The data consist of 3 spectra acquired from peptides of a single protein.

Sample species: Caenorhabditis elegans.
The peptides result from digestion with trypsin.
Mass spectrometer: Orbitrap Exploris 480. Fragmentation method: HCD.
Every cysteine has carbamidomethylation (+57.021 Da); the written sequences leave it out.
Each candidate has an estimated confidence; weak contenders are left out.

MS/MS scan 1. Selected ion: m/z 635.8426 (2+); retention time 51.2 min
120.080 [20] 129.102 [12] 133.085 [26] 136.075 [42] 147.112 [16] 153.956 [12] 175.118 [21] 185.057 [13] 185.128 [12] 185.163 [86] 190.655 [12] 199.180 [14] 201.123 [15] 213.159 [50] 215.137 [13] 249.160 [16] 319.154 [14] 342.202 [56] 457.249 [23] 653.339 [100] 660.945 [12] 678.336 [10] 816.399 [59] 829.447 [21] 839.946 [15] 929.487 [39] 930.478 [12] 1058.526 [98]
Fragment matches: 175.118 y1 +R; 653.339 y5; 816.399 y6 +Y; 929.487 y7 +L; 1058.526 y8 +E; 213.159 b2 +IV; 342.202 b3 +E; 185.163 a2; 120.080 Imm-F; 136.075 Imm-Y
Leading candidate: IVELYPYFAR
Reliability: confident, 98%

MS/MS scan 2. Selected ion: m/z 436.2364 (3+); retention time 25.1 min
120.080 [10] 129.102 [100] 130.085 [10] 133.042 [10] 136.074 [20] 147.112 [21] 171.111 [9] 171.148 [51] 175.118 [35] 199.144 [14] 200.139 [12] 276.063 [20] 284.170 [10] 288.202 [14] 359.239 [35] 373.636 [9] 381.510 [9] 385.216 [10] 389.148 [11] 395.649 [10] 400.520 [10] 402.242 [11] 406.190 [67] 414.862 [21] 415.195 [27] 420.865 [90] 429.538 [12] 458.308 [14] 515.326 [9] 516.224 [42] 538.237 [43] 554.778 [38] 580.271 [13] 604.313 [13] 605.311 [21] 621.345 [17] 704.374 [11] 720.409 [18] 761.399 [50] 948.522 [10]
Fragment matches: 147.112 y1 +K; 284.170 y2 +H; 621.345 y5 +HSL; 720.409 y6 +V; 948.522 y8 +DI; 554.778 y9++ +C; 604.313 y10++ +V; 199.144 b2 +VV; 129.102 y1-H2O; 130.085 y1-NH3; 171.148 a2; 389.148 int CDI; 133.042 Imm-C(cam)
Leading candidate: VVCDIVHSLHK
Reliability: confident, 99%

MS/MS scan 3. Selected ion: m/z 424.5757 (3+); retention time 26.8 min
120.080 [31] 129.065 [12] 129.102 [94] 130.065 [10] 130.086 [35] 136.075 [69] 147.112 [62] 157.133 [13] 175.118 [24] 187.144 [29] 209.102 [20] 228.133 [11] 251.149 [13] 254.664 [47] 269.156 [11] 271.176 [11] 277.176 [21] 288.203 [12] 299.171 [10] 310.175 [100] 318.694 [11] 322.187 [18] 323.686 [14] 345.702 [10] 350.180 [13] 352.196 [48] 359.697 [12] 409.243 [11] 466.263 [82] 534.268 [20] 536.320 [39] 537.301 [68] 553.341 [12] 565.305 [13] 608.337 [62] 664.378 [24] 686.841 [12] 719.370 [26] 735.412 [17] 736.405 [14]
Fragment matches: 147.112 y1 +K; 310.175 y2 +Y; 409.243 y3 +V; 466.263 y4 +G; 537.301 y5 +A; 269.156 y5++; 608.337 y6 +A; 736.405 y7 +Q; 352.196 b3 +TIH; 536.320 b5 +AL; 664.378 b6 +Q; 735.412 b7 +A; 129.102 y1-H2O; 130.086 y1-NH3; 719.370 y7-NH3; 323.686 b6-H2O++; 359.697 b7-NH3++; 187.144 a2; 129.065 int AG; 209.102 int HA; 228.133 int AGV; 251.149 int IH; 299.171 int AAGV; 322.187 int IHA; 136.075 Imm-Y
Leading candidate: TIHALQAAGVYK
Reliability: confident, 99%

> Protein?
INTegrator complex Subunit homolog (ints-2, E5QCH1).

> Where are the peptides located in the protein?
IVELYPYFAR (258-267), TIHALQAAGVYK (593-604), VVCDIVHSLHK (1064-1074).

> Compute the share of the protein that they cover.
33 of the 1156 residues, or 3%.